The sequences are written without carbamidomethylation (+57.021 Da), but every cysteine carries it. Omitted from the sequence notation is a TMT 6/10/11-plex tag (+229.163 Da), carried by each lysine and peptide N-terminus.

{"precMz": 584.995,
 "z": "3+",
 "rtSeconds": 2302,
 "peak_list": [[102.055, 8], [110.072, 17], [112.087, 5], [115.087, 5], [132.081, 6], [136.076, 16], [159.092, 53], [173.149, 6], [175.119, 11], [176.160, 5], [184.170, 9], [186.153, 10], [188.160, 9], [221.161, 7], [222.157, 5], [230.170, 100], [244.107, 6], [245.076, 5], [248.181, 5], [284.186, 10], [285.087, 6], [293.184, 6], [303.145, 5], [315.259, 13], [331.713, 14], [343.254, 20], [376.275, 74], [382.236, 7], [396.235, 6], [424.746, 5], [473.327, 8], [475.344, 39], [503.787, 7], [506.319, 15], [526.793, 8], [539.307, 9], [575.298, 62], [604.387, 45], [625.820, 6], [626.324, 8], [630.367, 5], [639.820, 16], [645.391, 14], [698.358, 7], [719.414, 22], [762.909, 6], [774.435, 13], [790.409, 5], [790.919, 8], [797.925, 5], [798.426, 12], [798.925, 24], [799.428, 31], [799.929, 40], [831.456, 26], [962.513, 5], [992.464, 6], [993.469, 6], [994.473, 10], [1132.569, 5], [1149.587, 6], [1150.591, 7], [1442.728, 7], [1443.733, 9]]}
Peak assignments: 376.28: y1, 475.34: y2, 604.39: y3, 719.41: y4, 962.51: y6, 343.25: b1, 506.32: b2, 331.71: b3^2, 396.24: b4^2, 424.75: b5^2, 1149.59: b7, 575.30: b7^2, 639.82: b8^2, 645.39: b3-NH3, 774.44: b4-NH3, 831.46: b5-NH3, 1132.57: b7-NH3, 315.26: a1, 244.11: internal GW, 245.08: internal DE, 102.06: immonium E, 112.09: immonium R-NH3, 136.08: immonium Y, 159.09: immonium W, 230.17: cleaved tag, 1150.59: b7 M+1
Possible peptides:
* LYREGWDEVK	99%
Matched intensity: 63% | Bond coverage: 9 of 9 | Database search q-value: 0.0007 | From protein: Nebulin (Neb, A0A571BF58) | Residues: 4696-4705 | Neutral mass: 1751.963 Da | Order taken from the database: none

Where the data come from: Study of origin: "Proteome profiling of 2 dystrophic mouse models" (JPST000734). Sample origin: Mus musculus. Conditions of this sample: strain: C57BL/6 background; material: tibialis anterior muscle; health: mixed: healthy and Duchenne muscular dystrophy models; multiplexed genotypes: wild type, mdx, mdx52 (3 mice each); fraction: IEF fraction 63. Protease used: trypsin. Acquired on Q Exactive with HCD.